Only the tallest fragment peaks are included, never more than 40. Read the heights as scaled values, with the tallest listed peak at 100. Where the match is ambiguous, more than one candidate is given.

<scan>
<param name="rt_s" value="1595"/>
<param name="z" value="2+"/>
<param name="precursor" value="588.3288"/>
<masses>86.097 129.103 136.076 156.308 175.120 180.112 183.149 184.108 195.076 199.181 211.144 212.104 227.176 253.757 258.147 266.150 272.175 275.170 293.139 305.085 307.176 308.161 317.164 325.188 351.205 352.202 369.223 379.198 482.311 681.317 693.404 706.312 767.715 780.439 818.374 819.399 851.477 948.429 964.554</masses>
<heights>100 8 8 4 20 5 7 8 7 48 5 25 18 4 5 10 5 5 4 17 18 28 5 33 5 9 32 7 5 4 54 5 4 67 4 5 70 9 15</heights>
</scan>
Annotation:
mz,ion
86.10,immonium L/I
851.48,y(8)
780.44,y(7)
693.40,y(6)
325.19,b(3)
369.22,y(3)
308.16,b(3)-NH3
212.10,b(2)
175.12,y(1)
307.18,b(3)-H2O
964.55,y(9)
352.20,y(3)-NH3
184.11,a(2)
195.08,b(2)-NH3
379.20,b(4)-NH3
183.15,internal-PL-CO
482.31,y(4)
211.14,internal-PL
272.18,y(2)
Peptide: NPLASPNLPPR
Conf.: 0.99
Theoretical neutral mass: 1174.6459 Da
Precursor mass error: -2.4 ppm
Bond coverage: 8 of 10
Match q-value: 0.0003
Protein: 5-formyltetrahydrofolate cyclo-ligase (SMACR_00995, A0A8S8ZP10)
Protein positions: 95-105
Neutral mass: 1174.643 Da

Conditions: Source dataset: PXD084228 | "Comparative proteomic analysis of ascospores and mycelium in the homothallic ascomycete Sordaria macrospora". The sample material stems from Sordaria macrospora. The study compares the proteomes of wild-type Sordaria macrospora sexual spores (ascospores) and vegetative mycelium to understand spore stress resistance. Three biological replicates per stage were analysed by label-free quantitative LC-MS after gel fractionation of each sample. Proteolytic enzyme: trypsin. Instrument: Q Exactive HF; fragmentation: HCD.